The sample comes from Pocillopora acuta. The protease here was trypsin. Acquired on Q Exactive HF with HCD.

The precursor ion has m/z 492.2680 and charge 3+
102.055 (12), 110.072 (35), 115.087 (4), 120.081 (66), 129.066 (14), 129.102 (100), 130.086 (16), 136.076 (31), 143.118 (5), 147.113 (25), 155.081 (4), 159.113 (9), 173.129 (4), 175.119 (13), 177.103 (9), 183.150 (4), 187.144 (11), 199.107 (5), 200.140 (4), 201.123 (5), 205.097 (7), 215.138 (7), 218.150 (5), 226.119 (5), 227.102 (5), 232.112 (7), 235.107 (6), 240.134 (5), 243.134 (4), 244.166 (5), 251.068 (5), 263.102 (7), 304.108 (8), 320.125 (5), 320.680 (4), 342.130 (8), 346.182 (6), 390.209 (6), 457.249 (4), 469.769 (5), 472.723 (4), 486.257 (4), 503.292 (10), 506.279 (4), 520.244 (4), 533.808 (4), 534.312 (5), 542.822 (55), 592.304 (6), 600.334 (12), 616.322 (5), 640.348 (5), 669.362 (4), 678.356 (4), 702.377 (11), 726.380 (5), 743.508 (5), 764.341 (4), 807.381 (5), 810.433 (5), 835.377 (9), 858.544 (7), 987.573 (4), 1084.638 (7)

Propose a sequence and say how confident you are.
AGFDPEDIKNLKK
Chance of being right: 99%
Alternative assignments: n/a

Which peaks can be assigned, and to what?
147.113 -> y1, 743.508 -> y6, 858.544 -> y7, 987.573 -> y8, 1084.638 -> y9, 542.822 -> y9^2, 600.334 -> y10^2, 702.377 -> y12^2, 129.066 -> b2, 129.102 -> y1-H2O, 130.086 -> y1-NH3, 534.312 -> y9-NH3^2, 320.125 -> GFD internal, 342.130 -> DPE internal, 486.257 -> EDIK internal, 102.055 -> immonium E, 120.081 -> immonium F

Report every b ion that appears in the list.
b2.